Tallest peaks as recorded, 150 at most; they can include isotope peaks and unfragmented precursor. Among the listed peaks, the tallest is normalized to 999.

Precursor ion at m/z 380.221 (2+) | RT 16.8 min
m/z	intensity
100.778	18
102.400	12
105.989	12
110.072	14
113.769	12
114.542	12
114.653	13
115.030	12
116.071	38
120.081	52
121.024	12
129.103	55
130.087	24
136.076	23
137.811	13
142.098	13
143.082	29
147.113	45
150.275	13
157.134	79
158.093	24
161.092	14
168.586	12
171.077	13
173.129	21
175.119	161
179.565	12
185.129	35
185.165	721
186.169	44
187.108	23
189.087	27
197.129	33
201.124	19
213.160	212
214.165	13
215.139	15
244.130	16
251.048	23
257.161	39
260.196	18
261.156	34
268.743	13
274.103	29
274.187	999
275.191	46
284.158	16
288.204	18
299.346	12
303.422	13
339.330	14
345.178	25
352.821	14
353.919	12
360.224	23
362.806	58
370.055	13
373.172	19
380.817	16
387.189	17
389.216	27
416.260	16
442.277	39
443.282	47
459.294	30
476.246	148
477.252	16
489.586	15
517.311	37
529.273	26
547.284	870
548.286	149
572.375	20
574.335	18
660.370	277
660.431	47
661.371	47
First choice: VLASDVR
Confidence: 99%
Could also be: nothing close
Monoisotopic mass: 758.4287 Da; Intensity explained: 77%; Bonds covered: 6 of 6; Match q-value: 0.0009; Protein: NADP-dependent alcohol dehydrogenase C (adhC, P9WQC5); Precursor neutral mass: 758.427 Da; Stretches of unproven order: none
What each peak is: 175.119 = y1, 274.187 = y2, 389.216 = y3, 476.246 = y4, 547.284 = y5, 660.370 = y6, 213.160 = b2, 158.093 = y1-NH3, 257.161 = y2-NH3, 529.273 = y5-H2O, 185.165 = a2, 157.134 = internal LA-CO, 185.129 = internal LA, 274.103 = internal ASD, 373.172 = internal ASDV, 387.189 = internal LASD, 186.169 = a2 isotope, 214.165 = b2 isotope, 275.191 = y2 isotope, 477.252 = y4 isotope, 548.286 = y5 isotope, 661.371 = y6 isotope

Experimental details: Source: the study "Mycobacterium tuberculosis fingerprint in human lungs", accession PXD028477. Species listed for the study: Homo sapiens and Mycobacterium tuberculosis H37Rv. Conditions of this sample: material: exhaled breath condensate; extract: total protein, trypsin digest. Cleaved with trypsin. Data acquired on Q Exactive HF-X.